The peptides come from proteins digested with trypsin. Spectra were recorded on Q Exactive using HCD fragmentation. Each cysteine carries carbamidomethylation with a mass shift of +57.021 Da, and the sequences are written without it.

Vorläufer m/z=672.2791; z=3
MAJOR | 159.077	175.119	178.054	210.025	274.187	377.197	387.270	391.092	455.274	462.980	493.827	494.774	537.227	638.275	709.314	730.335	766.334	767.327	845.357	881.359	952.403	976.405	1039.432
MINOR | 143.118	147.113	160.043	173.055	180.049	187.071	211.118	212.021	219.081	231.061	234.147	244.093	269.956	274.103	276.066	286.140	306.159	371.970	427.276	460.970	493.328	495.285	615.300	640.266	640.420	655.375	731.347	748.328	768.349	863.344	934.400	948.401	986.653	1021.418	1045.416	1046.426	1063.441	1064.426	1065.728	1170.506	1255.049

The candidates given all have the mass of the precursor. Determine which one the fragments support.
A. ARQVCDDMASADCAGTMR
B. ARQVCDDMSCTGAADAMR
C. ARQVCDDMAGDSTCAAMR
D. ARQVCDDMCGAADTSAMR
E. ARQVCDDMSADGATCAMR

Select E (ARQVCDDMSADGATCAMR). Matched ions (b and y): 9 for A, 11 for B, 10 for C, 9 for D and 16 for E.

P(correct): 0.99
Ions assigned:
159.077 internal SA
173.055 internal DG
175.119 y1
187.071 internal AD
211.118 b2-NH3
219.081 internal MS
231.061 internal DD
244.093 internal ADG
274.103 internal SAD
276.066 internal CD
306.159 y2
377.197 y3
391.092 internal CDD
427.276 a4
455.274 b4
537.227 y4
615.300 b5
638.275 y5
709.314 y6
730.335 b6
748.328 y7-H2O
766.334 y7
845.357 b7
863.344 y8-H2O
881.359 y8
934.400 y9-H2O
948.401 a8
952.403 y9
976.405 b8
1021.418 y10-H2O
1039.432 y10
1045.416 b9-H2O
1063.441 b9